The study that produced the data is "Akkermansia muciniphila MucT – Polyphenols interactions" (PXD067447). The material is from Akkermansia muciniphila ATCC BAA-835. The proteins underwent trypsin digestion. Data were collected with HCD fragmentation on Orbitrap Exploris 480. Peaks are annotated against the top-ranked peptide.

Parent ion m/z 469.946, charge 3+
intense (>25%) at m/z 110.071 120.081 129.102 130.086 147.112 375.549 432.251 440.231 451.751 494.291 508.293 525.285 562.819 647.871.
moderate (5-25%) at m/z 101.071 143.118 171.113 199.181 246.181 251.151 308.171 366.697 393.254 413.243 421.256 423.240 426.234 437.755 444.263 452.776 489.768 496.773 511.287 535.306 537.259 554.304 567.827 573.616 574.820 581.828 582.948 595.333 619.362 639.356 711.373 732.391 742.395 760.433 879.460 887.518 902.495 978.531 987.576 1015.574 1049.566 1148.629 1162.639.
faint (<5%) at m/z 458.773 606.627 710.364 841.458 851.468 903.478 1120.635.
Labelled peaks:
y1: 147.112
y2: 246.181
y3: 393.254
y7: 760.433
y8²⁺: 458.773
y9: 987.576
y9²⁺: 494.291
y10²⁺: 562.819
y10³⁺: 375.549
y11²⁺: 619.362
y11³⁺: 413.243
y12²⁺: 647.871
y12³⁺: 432.251
b2: 171.113
b4: 421.256
b9: 887.518
b9²⁺: 444.263
b10: 1015.574
b10²⁺: 508.293
b11: 1162.639
b11²⁺: 581.828
y1-H2O: 129.102
y1-NH3: 130.086
y10-NH3²⁺: 554.304
y12-NH3²⁺: 639.356
a2: 143.118
int IH: 251.151
int GIH: 308.171
imm Q: 101.071
imm H: 110.071
imm F: 120.081
First choice: LGIHARPAAQFVK (very high)
Mods: none
Theoretical neutral mass: 1406.8147 Da
Backbone bonds with an ion: 10 of 12
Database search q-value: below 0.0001
Organism: Akkermansia muciniphila
Residues whose order the peaks leave open: P7-A9